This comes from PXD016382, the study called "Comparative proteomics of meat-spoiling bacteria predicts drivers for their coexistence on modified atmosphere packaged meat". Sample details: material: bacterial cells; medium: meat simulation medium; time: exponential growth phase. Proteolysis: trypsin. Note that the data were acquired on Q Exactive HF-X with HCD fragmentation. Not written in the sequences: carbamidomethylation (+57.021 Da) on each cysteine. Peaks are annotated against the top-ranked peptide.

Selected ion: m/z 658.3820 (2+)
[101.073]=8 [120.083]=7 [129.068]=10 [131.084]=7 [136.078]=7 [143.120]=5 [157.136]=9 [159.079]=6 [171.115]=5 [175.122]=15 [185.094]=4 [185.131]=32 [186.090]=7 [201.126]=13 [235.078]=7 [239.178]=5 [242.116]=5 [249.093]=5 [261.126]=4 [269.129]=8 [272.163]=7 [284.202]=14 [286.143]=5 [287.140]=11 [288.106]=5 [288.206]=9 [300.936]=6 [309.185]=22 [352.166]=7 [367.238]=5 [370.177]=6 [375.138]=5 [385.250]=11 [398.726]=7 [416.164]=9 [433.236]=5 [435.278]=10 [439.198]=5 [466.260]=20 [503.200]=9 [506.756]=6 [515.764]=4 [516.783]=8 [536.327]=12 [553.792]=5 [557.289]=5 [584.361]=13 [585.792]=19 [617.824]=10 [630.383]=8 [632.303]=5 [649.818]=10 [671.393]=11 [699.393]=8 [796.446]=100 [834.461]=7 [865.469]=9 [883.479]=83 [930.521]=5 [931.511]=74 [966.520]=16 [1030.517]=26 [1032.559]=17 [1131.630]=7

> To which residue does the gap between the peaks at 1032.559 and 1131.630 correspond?
The gap equals 99.071 and corresponds to valine (V), which has a residue mass of 99.068.

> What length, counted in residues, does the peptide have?
Residues: 13.

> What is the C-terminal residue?
Arginine, i.e. R.

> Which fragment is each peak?
175.122	y_1 +R
584.361	y_6
671.393	y_7 +S
834.461	y_8 +Y
931.511	y_9 +P
466.260	y_9²⁺
1032.559	y_10 +T
516.783	y_10²⁺
1131.630	y_11 +V
185.131	b_2 +IA
284.202	b_3 +V
385.250	b_4 +T
367.238	b_4-H2O
157.136	a_2
272.163	int. AVT
136.078	imm Y

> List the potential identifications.
IAVTPYSPLAAGR (very strong)
Probably co-isolated: GAGTM[Oxidation]SPYTFLR/2 at m/z 658.83, with b_2 129.068, b_3 186.090, b_4 287.140, y_2 288.206, y_3 435.278, y_4 536.327, y_5 699.393, y_6 796.446, y_7 883.479, y_8 1030.517